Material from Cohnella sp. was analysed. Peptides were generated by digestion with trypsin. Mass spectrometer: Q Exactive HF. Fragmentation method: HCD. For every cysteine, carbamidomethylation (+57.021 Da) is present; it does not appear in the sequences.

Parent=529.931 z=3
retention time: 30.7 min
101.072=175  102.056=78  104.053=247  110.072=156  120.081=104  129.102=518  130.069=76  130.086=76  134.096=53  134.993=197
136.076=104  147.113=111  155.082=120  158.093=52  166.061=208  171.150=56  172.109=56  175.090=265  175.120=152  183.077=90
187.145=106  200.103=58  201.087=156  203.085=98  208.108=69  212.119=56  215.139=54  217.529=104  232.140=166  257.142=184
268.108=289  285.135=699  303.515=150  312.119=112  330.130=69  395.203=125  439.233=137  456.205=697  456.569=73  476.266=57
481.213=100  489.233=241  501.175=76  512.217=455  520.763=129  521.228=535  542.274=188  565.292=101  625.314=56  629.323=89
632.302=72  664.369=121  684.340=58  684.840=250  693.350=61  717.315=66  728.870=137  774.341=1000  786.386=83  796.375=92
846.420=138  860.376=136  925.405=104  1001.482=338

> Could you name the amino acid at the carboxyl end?
Arginine, i.e. R.

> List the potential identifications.
MAQGAKPGEGGQLMGR, 99%

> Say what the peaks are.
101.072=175 [imm(Q)]  102.056=78 [imm(E)]  104.053=247 [imm(M)]  110.072=156 [?]  120.081=104 [?]  129.102=518 [?]  130.069=76 [?]  130.086=76 [?]  134.096=53 [?]  134.993=197 [?]
136.076=104 [?]  147.113=111 [?]  155.082=120 [?]  158.093=52 [y1-NH3]  166.061=208 [?]  171.150=56 [?]  172.109=56 [?]  175.090=265 [a2]  175.120=152 [y1]  183.077=90 [?]
187.145=106 [?]  200.103=58 [?]  201.087=156 [?]  203.085=98 [b2]  208.108=69 [?]  212.119=56 [?]  215.139=54 [?]  217.529=104 [?]  232.140=166 [y2]  257.142=184 [?]
268.108=289 [?]  285.135=699 [?]  303.515=150 [?]  312.119=112 [?]  330.130=69 [?]  395.203=125 [?]  439.233=137 [?]  456.205=697 [?]  456.569=73 [?]  476.266=57 [y4]
481.213=100 [?]  489.233=241 [?]  501.175=76 [?]  512.217=455 [?]  520.763=129 [?]  521.228=535 [?]  542.274=188 [?]  565.292=101 [y11²⁺]  625.314=56 [?]  629.323=89 [y13²⁺]
632.302=72 [?]  664.369=121 [?]  684.340=58 [?]  684.840=250 [y14-NH3²⁺]  693.350=61 [y14²⁺]  717.315=66 [?]  728.870=137 [y15²⁺]  774.341=1000 [?]  786.386=83 [?]  796.375=92 [?]
846.420=138 [?]  860.376=136 [?]  925.405=104 [?]  1001.482=338 [y10]

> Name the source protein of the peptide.
Glutamate synthase (Ferredoxin) (DFP98_10525, A0A3D9KFW2, Cohnella phaseoli), residues 963 to 978; number of other genes with the same peptide: 1.